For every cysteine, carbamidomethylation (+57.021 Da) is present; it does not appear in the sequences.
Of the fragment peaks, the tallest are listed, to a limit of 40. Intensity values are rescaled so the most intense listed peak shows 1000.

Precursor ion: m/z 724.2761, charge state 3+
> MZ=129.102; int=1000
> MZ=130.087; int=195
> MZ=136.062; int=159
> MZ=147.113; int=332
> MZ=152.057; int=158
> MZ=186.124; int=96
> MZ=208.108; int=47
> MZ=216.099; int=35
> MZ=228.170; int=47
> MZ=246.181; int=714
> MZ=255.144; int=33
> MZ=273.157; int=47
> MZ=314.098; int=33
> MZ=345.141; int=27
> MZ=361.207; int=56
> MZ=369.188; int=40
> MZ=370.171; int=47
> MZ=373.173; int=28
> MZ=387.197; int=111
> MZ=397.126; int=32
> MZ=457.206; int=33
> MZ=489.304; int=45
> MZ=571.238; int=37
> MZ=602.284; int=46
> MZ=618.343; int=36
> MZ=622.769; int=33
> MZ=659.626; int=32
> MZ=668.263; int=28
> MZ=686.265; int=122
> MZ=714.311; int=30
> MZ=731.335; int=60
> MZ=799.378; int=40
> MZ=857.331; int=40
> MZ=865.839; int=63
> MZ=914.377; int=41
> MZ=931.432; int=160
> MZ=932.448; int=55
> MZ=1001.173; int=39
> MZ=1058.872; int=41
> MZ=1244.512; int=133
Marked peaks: 147.113 is y1 +K | 246.181 is y2 +V | 361.207 is y3 +D | 489.304 is y4 +K | 618.343 is y5 +E | 914.377 is y7 +S[Phospho]E | 273.157 is b3 +SGK | 387.197 is b4 +N | 602.284 is b6 +SQ | 731.335 is b7 +E | 129.102 is y1-H2O | 130.087 is y1-NH3 | 228.170 is y2-H2O | 931.432 is y8-H3PO4 | 255.144 is b3-H2O | 369.188 is b4-H2O | 370.171 is b4-NH3 | 457.206 is b5-NH3 | 714.311 is b7-NH3 | 186.124 is internal GK | 216.099 is internal SQ | 345.141 is internal SQE | 373.173 is internal EKD
First choice: SGKNSQEDS[Phospho]EDS[Phospho]EEKDVK
Estimated confidence: secure, 98%
Next best: none close
Modifications: phosphorylation on S9 and phosphorylation on S12
Intensity explained: 75%
Cleavages seen: 10 of 17
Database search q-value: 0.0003
Species: Mus musculus
Order taken from the database: S1-K3, S5-Q6, D8-D11, S12-E13

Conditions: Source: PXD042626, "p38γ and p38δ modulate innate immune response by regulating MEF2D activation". Organism: Mus musculus. Peritoneal macrophage lysate (0.5 mg) reduced with TCEP, alkylated with chloroacetamide, trypsin digested; TiO2 phosphopeptide enrichment, HLB desalting; nano reversed-phase LC 240-min gradient, Q Exactive, top-12 data-dependent HCD; PEAKS search. Digestion was done with trypsin. Instrument of acquisition: Q Exactive HF.